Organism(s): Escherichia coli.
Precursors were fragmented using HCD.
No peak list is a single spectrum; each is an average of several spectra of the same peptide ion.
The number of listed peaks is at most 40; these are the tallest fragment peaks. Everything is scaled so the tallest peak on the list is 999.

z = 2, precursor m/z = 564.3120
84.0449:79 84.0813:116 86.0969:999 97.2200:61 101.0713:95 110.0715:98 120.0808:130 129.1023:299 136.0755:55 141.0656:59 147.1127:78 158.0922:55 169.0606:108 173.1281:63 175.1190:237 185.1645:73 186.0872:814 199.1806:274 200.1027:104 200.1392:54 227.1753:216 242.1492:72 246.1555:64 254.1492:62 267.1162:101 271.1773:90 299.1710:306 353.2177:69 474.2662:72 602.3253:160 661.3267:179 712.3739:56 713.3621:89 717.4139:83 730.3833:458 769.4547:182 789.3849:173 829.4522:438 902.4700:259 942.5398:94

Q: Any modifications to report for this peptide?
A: None.

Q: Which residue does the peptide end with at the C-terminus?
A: Arginine (R).

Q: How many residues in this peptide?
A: Residue count: 10.

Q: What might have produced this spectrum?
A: ANIVQQEVAR
Certainty: very strong

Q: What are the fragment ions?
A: 175.1190 (y1), 246.1555 (y2), 474.2662 (y4), 602.3253 (y5), 730.3833 (y6), 829.4522 (y7), 942.5398 (y8), 186.0872 (b2), 299.1710 (b3), 712.3739 (y6-18), 713.3621 (y6-17), 169.0606 (b2-17), 158.0922 (a2), 271.1773 (a3), 84.0449 (imm(E-18)), 86.0969 (imm(L/I)), 101.0713 (imm(Q))

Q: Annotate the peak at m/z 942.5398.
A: The ion observed at m/z 942.5398 is y8. It represents the last 8 residues (IVQQEVAR), charge 1+.

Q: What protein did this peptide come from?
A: mRNA endoribonuclease toxin LS (rnlA, P52129), residues 199 to 208.